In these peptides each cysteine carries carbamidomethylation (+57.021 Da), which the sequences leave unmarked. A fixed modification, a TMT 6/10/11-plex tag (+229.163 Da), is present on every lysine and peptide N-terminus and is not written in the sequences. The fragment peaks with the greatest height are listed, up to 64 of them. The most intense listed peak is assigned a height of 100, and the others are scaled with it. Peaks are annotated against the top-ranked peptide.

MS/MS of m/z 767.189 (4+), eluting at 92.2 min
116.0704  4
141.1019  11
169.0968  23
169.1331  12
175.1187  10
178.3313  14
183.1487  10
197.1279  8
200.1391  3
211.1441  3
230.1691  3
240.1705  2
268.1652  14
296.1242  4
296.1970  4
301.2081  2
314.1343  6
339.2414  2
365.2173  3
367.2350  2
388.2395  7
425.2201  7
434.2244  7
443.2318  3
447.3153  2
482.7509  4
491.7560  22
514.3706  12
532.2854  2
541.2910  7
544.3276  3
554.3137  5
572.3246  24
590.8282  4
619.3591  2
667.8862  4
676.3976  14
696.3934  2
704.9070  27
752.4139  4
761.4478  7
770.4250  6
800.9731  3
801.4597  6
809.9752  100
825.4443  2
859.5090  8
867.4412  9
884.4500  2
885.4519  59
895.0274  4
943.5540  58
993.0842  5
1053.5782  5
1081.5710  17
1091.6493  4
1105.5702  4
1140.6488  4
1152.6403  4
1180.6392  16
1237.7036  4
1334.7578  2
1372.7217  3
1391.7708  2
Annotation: 175.12 -> y1, 514.37 -> y4, 676.40 -> y12^2, 704.91 -> y13^2, 761.45 -> y14^2, 809.98 -> y15^2, 859.51 -> y16^2, 895.03 -> y17^2, 943.55 -> y18^2, 993.08 -> y19^2, 301.21 -> b1, 388.24 -> b2, 572.32 -> b4, 770.43 -> b6, 885.45 -> b7, 1081.57 -> b9, 1180.64 -> b10, 1140.65 -> y10-17, 1237.70 -> y11-17, 619.36 -> y11-17^2, 1334.76 -> y12-17, 667.89 -> y12-17^2, 1391.77 -> y13-17, 696.39 -> y13-17^2, 800.97 -> y15-18^2, 801.46 -> y15-17^2, 554.31 -> b4-18, 752.41 -> b6-18, 867.44 -> b7-18, 544.33 -> a4, 1053.58 -> a9, 1152.64 -> a10, 141.10 -> internal PA-28, 169.10 -> internal PA, 169.13 -> internal PV-28, 183.15 -> internal PI-28, 197.13 -> internal PV, 211.14 -> internal PI, 268.17 -> internal VPA, 296.12 -> internal PTD-18, 296.20 -> internal PVV, 314.13 -> internal PTD, 365.22 -> internal PAVP, 367.24 -> internal VVPA, 532.29 -> internal FRDI, 230.17 -> cleaved tag
Proposed sequence: ASPSPTDPVVPAVPIGPPPAGFRDILLR, 99%
PTMs: only the fixed ones
Calculated mass: 3064.7276 Da
Intensity explained: 85%
Protein: Pyruvate carboxylase, mitochondrial (PC, P11498)
Location: 520-547
Species: Homo sapiens
Observed mass: 3064.727 Da

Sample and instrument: Taxonomy: Homo sapiens. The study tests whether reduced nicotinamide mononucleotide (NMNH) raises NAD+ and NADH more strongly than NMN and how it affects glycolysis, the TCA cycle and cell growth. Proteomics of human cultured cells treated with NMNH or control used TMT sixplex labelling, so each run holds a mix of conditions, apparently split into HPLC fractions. Experimental condition: material: cultured cells. Digestion was done with trypsin. Fragmentation by HCD; spectra measured on Orbitrap Fusion Lumos.